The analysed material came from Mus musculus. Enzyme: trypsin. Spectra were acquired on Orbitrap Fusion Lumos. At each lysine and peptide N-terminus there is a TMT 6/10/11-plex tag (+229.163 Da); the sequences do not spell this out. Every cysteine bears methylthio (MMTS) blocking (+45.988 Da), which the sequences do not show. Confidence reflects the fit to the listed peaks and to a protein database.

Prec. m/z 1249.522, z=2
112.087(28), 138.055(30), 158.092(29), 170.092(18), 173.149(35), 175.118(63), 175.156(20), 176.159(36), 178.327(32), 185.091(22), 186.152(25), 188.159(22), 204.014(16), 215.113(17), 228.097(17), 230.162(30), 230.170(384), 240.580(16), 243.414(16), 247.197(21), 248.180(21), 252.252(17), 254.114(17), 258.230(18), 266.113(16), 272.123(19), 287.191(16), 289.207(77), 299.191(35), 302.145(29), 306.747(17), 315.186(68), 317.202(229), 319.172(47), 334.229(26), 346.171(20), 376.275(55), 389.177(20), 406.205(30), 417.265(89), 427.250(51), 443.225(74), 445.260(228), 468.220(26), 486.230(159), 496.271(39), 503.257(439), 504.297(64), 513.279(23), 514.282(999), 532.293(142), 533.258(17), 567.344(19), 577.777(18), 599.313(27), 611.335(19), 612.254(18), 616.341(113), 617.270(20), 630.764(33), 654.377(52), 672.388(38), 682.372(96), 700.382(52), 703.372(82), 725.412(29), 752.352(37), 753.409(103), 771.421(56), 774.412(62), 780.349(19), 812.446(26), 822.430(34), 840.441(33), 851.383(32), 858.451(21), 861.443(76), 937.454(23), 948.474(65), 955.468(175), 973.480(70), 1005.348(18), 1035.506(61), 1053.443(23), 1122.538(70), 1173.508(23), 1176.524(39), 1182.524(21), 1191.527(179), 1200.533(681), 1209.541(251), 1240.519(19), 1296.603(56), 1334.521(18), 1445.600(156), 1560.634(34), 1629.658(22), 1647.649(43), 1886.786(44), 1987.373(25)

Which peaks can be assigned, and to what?
112.087 is imm. R-17, 158.092 is y1-17, 175.118 is y1, 185.091 is internal PS, 215.113 is y2-17, 230.170 is intact tag, 254.114 is internal PSS-18, 272.123 is internal PSS, 289.207 is a1, 302.145 is y3-17, 317.202 is b1, 319.172 is y3, 389.177 is y4-17, 406.205 is y4, 417.265 is a2, 427.250 is b2-18, 445.260 is b2, 486.230 is y5-17, 503.257 is y5, 514.282 is b3-98, 599.313 is y6-17, 611.335 is b4-98, 612.254 is b3, 616.341 is y6, 682.372 is b5-98, 703.372 is y7, 752.352 is a5, 753.409 is b6-98, 774.412 is y8, 780.349 is b5, 840.441 is b7-98, 851.383 is b6, 861.443 is y9, 948.474 is y10, 955.468 is b8-98, 1035.506 is y11, 1053.443 is b8, 1122.538 is y12, 1200.533 is p-98(2+), 1240.519 is p-18(2+), 1296.603 is y14, 1445.600 is y15, 1560.634 is y16, 1629.658 is y17-18, 1647.649 is y17, 1886.786 is y20

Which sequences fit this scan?
SQS[Phospho]PAASDCSSSSSSASLPSSGR (0.99)

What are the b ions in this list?
b1, b2, b3, b5, b6 and b8.